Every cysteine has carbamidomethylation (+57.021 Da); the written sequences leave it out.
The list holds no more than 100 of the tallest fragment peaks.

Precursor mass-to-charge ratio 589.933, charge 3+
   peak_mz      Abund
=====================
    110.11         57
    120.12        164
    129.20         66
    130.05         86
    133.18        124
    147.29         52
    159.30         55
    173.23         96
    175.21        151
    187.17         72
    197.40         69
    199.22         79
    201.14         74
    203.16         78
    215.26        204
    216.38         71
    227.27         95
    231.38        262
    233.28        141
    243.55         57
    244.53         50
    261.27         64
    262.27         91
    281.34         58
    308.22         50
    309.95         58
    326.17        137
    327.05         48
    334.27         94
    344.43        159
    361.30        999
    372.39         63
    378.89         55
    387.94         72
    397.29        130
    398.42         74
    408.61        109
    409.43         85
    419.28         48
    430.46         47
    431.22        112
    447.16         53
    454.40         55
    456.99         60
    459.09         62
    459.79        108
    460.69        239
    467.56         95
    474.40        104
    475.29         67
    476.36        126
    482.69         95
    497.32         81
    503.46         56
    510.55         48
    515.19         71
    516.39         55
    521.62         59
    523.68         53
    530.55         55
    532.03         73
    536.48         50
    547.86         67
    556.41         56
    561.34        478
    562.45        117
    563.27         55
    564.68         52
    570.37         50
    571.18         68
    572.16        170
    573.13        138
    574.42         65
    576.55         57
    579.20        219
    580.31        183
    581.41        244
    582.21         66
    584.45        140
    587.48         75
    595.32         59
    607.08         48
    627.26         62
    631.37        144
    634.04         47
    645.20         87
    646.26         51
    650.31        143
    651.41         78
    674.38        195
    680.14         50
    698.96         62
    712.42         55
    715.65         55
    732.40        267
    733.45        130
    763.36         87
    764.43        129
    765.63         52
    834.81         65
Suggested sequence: GDHTYAECCLTVVSR
ID confidence: very high, 99%
Alternative assignments: n/a
Calculated mass: 1766.7716 Da | Explained intensity: 21% | Cleavages seen: 8 of 14 | Source protein: Membrane-associated phosphatidylinositol transfer protein 1 (Pitpnm1, O35954) | Position in protein: 1003-1017 | Taxon: Mus musculus | Order not shown by the fragments: G1-D2, H3-Y5, E7-C9, T11-V12
Assignments:
ion	m/z
immonium H	110.11
b2	173.23
y1	175.21
y2	262.27
y3	361.30
y5	561.34
b5	574.42
b6	645.20
y6	674.38

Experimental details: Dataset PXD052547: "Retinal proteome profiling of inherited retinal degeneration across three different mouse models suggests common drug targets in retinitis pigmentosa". Origin (species): Mus musculus. The sample was digested using trypsin. The fragmentation method was HCD, and the measurements were made on Orbitrap Fusion Lumos. Low-resolution MS/MS; allow 0.5 m/z on fragment masses.